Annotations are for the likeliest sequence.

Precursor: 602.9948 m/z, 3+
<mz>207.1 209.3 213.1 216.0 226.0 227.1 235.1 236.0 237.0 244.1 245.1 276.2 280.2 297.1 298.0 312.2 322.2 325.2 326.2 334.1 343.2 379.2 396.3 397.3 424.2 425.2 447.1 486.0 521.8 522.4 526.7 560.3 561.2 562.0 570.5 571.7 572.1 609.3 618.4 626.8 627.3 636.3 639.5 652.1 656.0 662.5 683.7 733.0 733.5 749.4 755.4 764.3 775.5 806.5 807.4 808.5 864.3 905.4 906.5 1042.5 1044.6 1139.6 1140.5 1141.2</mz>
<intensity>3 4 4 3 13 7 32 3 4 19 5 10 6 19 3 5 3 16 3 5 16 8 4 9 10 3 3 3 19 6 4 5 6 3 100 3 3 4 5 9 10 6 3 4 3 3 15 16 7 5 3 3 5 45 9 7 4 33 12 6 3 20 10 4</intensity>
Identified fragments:
| m/z | ion |
|---|---|
| 276.2 | y2+ +TR |
| 662.5 | y6+ |
| 749.4 | y7+ +S |
| 806.5 | y8+ +G |
| 905.4 | y9+ +V |
| 1042.5 | y10+ +H |
| 521.8 | y10++ |
| 1139.6 | y11+ +P |
| 570.5 | y11++ |
| 627.3 | y12++ +L |
| 683.7 | y13++ +L |
| 733.0 | y14++ +V |
| 244.1 | b2+ +EN |
| 343.2 | b3+ +V |
| 226.0 | b2-H2O+ |
| 325.2 | b3-H2O+ |
| 424.2 | b4-H2O+ |
| 216.0 | a2+ |
| 807.4 | y8+ M+1 |
| 906.5 | y9+ M+1 |
| 1140.5 | y11+ M+1 |
Peptide matches: {"ENVVLLPHVGSGTVETR": "confident, 99%"}
Share of listed intensity explained: 63%
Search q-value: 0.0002
Order not fixed by the main ion series: E1-N2, G12-E15, T16-R17

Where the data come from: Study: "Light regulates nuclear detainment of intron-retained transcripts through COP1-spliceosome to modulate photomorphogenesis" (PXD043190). Source species: Arabidopsis thaliana. Digestion enzyme: trypsin. The spectra come from Orbitrap Fusion, and fragmentation was by HCD. Low-resolution MS/MS; allow 0.5 m/z on fragment masses.